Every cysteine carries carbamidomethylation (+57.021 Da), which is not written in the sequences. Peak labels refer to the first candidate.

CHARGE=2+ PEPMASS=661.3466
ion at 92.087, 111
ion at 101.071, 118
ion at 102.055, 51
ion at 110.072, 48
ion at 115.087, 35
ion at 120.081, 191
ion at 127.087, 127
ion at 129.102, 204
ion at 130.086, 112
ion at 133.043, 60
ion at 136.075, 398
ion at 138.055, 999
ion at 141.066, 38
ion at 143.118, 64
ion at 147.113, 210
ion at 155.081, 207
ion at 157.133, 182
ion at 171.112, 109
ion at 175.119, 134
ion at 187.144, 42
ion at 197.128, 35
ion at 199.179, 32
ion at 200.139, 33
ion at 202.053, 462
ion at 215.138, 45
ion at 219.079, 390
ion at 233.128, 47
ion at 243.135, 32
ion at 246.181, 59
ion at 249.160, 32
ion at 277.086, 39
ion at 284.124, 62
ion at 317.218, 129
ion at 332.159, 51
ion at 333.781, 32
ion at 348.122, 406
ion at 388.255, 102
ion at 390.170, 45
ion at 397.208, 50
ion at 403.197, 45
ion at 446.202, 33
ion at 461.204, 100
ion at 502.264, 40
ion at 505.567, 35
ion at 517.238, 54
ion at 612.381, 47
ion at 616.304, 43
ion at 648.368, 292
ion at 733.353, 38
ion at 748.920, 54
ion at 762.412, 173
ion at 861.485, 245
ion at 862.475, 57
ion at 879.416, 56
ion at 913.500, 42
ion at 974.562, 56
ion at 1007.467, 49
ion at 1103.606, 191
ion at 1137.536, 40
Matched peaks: 348.122 b3, 136.075 Y immonium, 219.079 b2, 648.368 y6, 861.485 y8, 147.113 y1, 155.081 b2-CH4SO, 129.102 y1-H2O, 1103.606 y10, 762.412 y7, 317.218 y3, 130.086 y1-NH3, 388.255 y4, 461.204 b4, 284.124 b3-CH4SO, 246.181 y2, 974.562 y9, 332.159 int(PYA), 102.055 E immonium, 397.208 b4-CH4SO, 403.197 int(PYAA), 390.170 int(M[Oxidation]EL), 502.264 int(PYAAV), 446.202 int(NPYA)
Ranked matches:
- AM[Oxidation]ELVNPYAAVK [99%]
Mods: oxidation on M2
Calculated monoisotopic mass: 1320.6748 Da
Backbone bonds with an ion: 9 of 11
Neutral mass: 1320.679 Da
Order taken from the database: A1-M2, P7-Y8

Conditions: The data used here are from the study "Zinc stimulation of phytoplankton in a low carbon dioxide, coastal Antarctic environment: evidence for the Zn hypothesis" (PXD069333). The sample: organism: marine phytoplankton community (marine metagenome); material: seawater particulate biomass on GFF filter; setting: coastal Antarctic surface ocean, shipboard incubation. The proteins underwent trypsin digestion. Instrument used: Orbitrap Fusion.